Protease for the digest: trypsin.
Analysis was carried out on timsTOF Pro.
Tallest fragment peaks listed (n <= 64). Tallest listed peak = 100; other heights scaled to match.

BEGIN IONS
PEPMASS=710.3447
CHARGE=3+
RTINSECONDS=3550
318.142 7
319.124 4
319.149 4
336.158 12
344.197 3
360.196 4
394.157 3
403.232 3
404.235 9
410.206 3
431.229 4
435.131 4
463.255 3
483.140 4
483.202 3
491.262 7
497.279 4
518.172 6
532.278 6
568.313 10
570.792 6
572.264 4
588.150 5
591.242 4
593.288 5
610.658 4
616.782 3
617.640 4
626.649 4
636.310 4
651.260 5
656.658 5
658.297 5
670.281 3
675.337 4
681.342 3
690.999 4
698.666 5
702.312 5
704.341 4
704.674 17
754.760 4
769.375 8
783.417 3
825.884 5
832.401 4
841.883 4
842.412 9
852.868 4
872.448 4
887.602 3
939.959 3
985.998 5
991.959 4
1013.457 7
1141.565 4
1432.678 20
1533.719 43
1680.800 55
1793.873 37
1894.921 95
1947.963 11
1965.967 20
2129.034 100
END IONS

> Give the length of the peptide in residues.
Residues: 17.

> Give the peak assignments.
mz,ion
318.142,b3-H2O
336.158,b3
404.235,y3
431.229,b4-H2O
463.255,int(TLFT)
491.262,y4
570.792,y9^2
704.341,precursor-H2O^3
704.674,precursor-NH3^3
832.401,y13-NH3^2
842.412,b7-H2O
991.959,b16^2
1432.678,y11
1533.719,y12
1680.800,y13
1793.873,y14
1894.921,y15
1947.963,y16-H2O
1965.967,y16
2129.034,precursor

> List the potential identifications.
YATLFTYEKDDYKSWAK - 99%

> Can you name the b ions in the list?
b3 and b16.

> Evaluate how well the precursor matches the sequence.
Taking 710.3457 as the calculated m/z, the error equals -1.4 ppm.

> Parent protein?
Peptidoglycan hydrolase (SAMN05444388_11381, A0A1M5UBY8), residues 170 to 186.